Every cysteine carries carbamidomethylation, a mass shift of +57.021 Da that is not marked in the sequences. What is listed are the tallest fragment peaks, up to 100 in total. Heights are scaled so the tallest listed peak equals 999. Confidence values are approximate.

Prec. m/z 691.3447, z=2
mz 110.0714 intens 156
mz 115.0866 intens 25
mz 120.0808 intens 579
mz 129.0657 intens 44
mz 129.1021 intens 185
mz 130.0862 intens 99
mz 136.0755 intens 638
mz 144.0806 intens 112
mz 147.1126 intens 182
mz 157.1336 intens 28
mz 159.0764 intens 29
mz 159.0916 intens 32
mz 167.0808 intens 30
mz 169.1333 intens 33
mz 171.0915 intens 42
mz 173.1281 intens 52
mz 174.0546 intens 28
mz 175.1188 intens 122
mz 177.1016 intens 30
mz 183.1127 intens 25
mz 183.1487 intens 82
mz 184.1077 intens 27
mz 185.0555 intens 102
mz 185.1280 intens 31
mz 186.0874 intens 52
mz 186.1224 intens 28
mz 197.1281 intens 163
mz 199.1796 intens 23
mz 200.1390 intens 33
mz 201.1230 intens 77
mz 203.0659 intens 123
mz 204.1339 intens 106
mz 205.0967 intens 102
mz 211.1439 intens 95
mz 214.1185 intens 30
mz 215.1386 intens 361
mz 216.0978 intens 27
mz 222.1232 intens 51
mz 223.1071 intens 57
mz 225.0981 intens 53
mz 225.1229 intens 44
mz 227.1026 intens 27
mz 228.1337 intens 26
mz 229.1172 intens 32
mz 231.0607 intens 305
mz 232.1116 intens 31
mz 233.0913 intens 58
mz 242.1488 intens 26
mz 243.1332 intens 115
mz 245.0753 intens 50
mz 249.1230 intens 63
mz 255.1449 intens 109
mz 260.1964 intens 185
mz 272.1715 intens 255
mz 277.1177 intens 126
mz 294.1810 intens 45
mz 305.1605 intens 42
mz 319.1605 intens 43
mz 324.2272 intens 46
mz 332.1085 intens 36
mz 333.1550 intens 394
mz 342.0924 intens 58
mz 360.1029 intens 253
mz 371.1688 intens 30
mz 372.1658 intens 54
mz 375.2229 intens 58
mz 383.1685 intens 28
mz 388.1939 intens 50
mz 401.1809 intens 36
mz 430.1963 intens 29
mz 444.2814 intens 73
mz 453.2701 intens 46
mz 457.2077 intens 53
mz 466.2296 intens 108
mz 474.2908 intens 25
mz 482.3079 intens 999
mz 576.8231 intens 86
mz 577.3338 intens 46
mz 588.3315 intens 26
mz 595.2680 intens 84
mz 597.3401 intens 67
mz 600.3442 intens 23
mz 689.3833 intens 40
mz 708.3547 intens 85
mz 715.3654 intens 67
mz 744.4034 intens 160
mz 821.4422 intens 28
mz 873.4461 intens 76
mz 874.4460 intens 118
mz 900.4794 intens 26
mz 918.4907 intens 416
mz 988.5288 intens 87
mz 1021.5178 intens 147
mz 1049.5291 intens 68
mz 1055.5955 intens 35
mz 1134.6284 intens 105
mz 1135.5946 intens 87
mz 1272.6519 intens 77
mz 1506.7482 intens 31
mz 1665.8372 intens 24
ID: FGQMPLLEFDGK
Estimated confidence: high
Could also be: none in contention
Mods: none; Elemental formula: C64H96N14O18S; Theoretical neutral mass: 1380.6748 Da; Intensity explained: 27%; Neutral mass: 1380.675 Da; Peptide ends: one end was not made by the enzyme; Order taken from the database: F1-G2
Explained peaks: 120.0808 -> Imm-F; 129.1021 -> y1-H2O+; 130.0862 -> y1-NH3+; 147.1126 -> y1+; 177.1016 -> a2+; 186.1224 -> y2-H2O+; 204.1339 -> y2+; 205.0967 -> b2+; 305.1605 -> a3+; 319.1605 -> y3+; 324.2272 -> PLL internal; 333.1550 -> b3+; 453.2701 -> PLLE internal; 466.2296 -> y4+; 595.2680 -> y5+; 708.3547 -> y6+; 715.3654 -> PLLEFD internal; 821.4422 -> y7+; 900.4794 -> y8-H2O+; 918.4907 -> y8+; 1049.5291 -> y9+

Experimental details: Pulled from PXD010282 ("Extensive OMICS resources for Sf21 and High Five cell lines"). The study covers Spodoptera frugiperda and Trichoplusia ni. Conditions of this sample: strain: Sf21; material: cells; extract: tryptic peptides, high pH reversed-phase prefractionated; method: MaxQuant Andromeda peak list, HCD FTMS. Digest: trypsin. Fragments with a clear isotope pattern were recalculated as singly charged ions.